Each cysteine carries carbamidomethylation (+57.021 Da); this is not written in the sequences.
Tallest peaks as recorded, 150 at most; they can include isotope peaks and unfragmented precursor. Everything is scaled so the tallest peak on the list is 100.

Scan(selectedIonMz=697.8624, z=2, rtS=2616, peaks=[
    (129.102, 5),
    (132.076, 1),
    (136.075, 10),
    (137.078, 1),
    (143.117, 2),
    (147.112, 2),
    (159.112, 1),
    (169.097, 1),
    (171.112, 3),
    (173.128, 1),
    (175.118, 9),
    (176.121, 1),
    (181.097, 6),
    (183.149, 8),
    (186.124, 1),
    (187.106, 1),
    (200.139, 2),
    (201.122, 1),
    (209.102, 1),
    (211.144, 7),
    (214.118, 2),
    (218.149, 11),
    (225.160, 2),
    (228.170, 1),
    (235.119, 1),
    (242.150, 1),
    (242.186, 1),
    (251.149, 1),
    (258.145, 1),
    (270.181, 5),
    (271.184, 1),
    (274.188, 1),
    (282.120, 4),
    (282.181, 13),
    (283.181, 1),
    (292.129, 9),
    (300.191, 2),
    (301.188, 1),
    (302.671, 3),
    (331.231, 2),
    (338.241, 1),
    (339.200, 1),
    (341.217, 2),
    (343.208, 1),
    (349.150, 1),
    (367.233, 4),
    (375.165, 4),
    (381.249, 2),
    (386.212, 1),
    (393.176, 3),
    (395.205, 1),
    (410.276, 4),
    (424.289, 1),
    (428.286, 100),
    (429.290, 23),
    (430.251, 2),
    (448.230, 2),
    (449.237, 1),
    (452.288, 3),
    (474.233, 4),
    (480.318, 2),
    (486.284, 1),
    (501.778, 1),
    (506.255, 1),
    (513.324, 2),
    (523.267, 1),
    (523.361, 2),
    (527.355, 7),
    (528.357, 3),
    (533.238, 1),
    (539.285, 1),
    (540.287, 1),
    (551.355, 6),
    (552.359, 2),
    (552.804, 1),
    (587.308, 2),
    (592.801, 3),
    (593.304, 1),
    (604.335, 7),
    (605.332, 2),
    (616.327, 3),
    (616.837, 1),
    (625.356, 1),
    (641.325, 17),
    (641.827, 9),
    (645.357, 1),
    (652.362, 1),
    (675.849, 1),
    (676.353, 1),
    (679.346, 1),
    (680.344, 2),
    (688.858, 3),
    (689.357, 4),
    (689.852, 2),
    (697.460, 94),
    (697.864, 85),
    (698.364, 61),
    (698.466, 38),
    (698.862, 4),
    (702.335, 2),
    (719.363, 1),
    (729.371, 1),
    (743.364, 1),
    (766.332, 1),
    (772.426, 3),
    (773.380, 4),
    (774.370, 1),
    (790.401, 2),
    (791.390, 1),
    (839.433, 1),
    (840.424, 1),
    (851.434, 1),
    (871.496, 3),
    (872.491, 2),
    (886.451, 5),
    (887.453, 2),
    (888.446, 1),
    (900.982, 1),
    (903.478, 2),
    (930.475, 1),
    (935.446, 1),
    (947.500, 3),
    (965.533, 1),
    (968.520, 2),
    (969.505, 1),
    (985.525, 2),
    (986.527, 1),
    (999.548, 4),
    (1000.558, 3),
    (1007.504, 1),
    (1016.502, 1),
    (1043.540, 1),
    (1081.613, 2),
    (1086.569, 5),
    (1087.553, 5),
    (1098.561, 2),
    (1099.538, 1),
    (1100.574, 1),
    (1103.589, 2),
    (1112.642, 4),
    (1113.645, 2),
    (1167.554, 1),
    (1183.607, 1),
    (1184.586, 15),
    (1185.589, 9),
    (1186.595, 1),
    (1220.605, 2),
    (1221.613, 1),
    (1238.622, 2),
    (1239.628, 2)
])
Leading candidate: YQTVIADICRR 0.98
PTMs: only the fixed ones; Chemical formula: C59H99N19O18S; Bonds covered: 8 of 10; Protein's organism: Homo sapiens; Precursor neutral mass: 1393.710 Da
Assignments: 136.075 imm. Y | 137.078 imm. Y isotope | 175.118 y1 | 176.121 y1 isotope | 292.129 b2 | 375.165 b3-H2O | 393.176 b3 | 474.233 b4-H2O | 501.778 y8^2 | 604.335 y4 | 605.332 y4 isotope | 616.327 y10^2 | 688.858 precursor-H2O^2 | 689.357 precursor-NH3^2 | 689.852 precursor-NH3^2 isotope | 697.864 precursor^2 | 698.364 precursor^2 isotope | 698.862 precursor^2 2nd isotope | 702.335 y5-NH3 | 719.363 y5 | 773.380 b7-H2O | 774.370 b7-NH3 | 790.401 y6 | 791.390 b7 | 903.478 y7 | 985.525 y8-NH3 | 986.527 y8-NH3 isotope | 1086.569 y9-NH3 | 1103.589 y9 | 1220.605 b10 | 1221.613 b10 isotope

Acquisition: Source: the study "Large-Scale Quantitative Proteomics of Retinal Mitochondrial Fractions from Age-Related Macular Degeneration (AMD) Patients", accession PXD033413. Origin (species): Homo sapiens. The sample: material: retinal pigment epithelium, organelle-enriched fraction; clinical group: early AMD (Minnesota Grading System stage 2). The proteins had been digested by trypsin. Which instrument? Orbitrap Fusion Lumos.